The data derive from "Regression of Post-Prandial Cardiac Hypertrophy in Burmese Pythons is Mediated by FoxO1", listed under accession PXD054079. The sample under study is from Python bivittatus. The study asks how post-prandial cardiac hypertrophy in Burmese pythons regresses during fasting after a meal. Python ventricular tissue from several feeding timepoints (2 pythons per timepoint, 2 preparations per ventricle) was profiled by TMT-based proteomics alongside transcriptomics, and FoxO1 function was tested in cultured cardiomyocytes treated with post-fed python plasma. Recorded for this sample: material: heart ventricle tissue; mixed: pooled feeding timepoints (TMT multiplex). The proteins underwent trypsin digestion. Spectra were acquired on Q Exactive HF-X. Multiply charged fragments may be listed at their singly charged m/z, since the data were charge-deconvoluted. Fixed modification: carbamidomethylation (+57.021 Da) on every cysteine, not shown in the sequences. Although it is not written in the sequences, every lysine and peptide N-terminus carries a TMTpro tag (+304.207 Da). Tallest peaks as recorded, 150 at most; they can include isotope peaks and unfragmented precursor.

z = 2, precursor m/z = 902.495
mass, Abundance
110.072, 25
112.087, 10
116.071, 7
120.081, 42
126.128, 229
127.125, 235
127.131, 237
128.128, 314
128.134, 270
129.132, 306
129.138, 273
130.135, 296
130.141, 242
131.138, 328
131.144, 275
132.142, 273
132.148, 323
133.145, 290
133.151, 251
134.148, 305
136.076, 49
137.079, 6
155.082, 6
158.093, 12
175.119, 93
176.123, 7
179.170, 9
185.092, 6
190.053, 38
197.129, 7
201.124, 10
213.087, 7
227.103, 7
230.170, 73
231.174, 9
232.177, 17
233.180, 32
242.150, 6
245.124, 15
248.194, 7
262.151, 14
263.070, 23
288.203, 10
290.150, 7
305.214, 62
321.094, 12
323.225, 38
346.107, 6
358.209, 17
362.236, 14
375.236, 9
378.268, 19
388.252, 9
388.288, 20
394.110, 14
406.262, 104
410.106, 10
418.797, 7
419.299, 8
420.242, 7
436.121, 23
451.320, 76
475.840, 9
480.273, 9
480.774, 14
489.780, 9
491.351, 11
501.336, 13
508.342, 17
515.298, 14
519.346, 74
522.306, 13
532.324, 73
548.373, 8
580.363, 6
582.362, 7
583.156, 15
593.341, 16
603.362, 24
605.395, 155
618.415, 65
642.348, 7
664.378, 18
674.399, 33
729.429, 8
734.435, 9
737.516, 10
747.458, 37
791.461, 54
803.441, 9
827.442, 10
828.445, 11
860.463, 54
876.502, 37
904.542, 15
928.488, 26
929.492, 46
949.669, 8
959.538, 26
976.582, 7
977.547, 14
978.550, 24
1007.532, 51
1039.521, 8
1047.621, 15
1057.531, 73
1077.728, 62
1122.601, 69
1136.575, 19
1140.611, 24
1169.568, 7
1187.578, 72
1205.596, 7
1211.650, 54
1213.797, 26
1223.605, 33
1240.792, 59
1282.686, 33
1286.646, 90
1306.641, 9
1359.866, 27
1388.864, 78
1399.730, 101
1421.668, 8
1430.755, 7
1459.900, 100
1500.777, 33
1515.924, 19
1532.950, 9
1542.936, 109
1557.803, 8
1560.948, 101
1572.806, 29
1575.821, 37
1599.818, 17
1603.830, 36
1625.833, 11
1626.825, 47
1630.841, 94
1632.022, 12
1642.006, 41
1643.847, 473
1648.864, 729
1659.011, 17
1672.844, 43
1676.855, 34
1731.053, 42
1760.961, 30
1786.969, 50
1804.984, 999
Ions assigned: [(175.119, "y(1) +R"), (262.151, "y(2) +S"), (375.236, "y(3) +L"), (522.306, "y(4) +F"), (593.341, "y(5) +A"), (664.378, "y(6) +A"), (827.442, "y(7) +Y"), (928.488, "y(8) +T"), (1057.531, "y(9) +E"), (406.262, "b(1) +T"), (519.346, "b(2) +I"), (618.415, "b(3) +V"), (747.458, "b(4) +E"), (876.502, "b(5) +E"), (977.547, "b(6) +T"), (1140.611, "b(7) +Y"), (1211.650, "b(8) +A"), (1282.686, "b(9) +A"), (158.093, "y(1)-NH3"), (245.124, "y(2)-NH3"), (358.209, "y(3)-NH3"), (1039.521, "y(9)-H2O"), (501.336, "b(2)-H2O"), (959.538, "b(6)-H2O"), (1122.601, "b(7)-H2O"), (378.268, "a(1)"), (491.351, "a(2)"), (112.087, "R-NH3 immonium"), (120.081, "F immonium"), (136.076, "Y immonium"), (305.214, "cleaved tag"), (126.128, "reporter"), (127.125, "reporter"), (127.131, "reporter"), (128.128, "reporter"), (128.134, "reporter"), (129.132, "reporter"), (129.138, "reporter"), (130.135, "reporter"), (130.141, "reporter"), (131.138, "reporter"), (131.144, "reporter"), (132.142, "reporter"), (132.148, "reporter"), (133.145, "reporter"), (133.151, "reporter"), (134.148, "reporter"), (137.079, "Y immonium iso1"), (176.123, "y(1) iso1"), (828.445, "y(7) iso1")]
Possible identities: {"TIVEETYAAFLSR": "firm, 99%"}
Monoisotopic mass: 1802.9739 Da | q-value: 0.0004 | Species: Python bivittatus